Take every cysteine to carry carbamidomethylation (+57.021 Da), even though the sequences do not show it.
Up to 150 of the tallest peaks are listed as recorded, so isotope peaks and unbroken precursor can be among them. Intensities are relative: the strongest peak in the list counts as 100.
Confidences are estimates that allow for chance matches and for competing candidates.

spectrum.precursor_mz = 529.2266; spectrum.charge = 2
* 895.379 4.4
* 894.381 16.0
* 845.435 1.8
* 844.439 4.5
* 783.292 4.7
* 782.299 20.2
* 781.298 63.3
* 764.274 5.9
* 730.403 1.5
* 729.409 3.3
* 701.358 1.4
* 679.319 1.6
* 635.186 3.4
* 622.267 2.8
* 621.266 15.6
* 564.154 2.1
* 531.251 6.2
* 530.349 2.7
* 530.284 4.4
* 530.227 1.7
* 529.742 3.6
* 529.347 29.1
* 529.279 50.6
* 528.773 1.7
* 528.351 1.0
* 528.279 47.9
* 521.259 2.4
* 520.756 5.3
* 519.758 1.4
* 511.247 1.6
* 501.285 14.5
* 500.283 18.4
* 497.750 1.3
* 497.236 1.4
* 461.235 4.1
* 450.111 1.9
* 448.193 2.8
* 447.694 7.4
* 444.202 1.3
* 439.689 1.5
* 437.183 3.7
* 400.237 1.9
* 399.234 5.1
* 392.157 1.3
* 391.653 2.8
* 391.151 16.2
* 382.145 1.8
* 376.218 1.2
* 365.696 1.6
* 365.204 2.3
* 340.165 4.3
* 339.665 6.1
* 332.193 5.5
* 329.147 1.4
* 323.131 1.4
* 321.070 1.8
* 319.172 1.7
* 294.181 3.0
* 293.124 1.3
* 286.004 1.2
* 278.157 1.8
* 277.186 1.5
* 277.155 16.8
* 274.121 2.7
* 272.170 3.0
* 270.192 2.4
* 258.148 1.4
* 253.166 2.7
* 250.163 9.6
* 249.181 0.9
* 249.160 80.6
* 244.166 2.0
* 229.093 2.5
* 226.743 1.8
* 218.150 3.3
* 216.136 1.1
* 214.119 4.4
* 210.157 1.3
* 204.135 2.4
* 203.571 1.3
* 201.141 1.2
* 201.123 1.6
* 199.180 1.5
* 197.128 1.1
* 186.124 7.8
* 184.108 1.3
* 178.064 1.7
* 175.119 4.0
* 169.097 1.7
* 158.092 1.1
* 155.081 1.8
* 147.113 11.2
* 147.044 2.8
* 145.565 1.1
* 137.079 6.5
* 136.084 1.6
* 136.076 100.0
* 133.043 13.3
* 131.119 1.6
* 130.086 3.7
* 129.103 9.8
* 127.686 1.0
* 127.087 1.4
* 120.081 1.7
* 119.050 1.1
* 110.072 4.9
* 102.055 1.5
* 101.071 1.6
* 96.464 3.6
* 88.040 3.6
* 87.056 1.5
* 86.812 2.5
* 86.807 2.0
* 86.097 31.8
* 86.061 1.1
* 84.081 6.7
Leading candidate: YLCCENAK
Match probability: 0.99
Modifications: only the fixed ones
Calculated mass: 1056.4369 Da
Precursor mass error: +1.7 ppm
Matched intensity: 59%
Bonds covered: 7 of 7
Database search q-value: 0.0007
Measured neutral mass: 1056.439 Da
Residues the ladder does not order: none
Labelled peaks: 136.076 immonium Y, 249.160 a2, 781.298 y6, 86.097 immonium L/I, 782.299 y6 13C, 277.155 b2, 391.151 y6 2+, 894.381 y7, 621.266 y5, 133.043 immonium C(cam), 147.113 y1, 129.103 y1-H2O, 250.163 a2 13C, 447.694 y7 2+, 84.081 immonium K-NH3, 137.079 immonium Y 13C, 764.274 y6-NH3, 332.193 y3, 895.379 y7 13C, 461.235 y4, 130.086 y1-NH3, 437.183 b3, 218.150 y2, 391.653 y6 2+ 13C, 448.193 y7 2+ 13C, 622.267 y5 13C, 274.121 int. LC, 564.154 int. CCEN, 450.111 int. CCE, 382.145 y6-H2O 2+, 321.070 int. CC, 278.157 b2 13C, 201.123 y2-NH3, 87.056 immonium N, 102.055 immonium E, 392.157 y6 2+ 13C2

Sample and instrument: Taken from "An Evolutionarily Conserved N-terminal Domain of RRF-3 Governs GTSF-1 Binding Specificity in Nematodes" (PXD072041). Species listed for the study: Caenorhabditis briggsae and Pristionchus pacificus. Experimental condition: material: whole animals (gravid adults); genotype: wild type; treatment: IgG control (rabbit IgG); time: adult; extract: immunoprecipitation. The proteins had been digested by trypsin. Acquisition: HCD on Q Exactive Plus.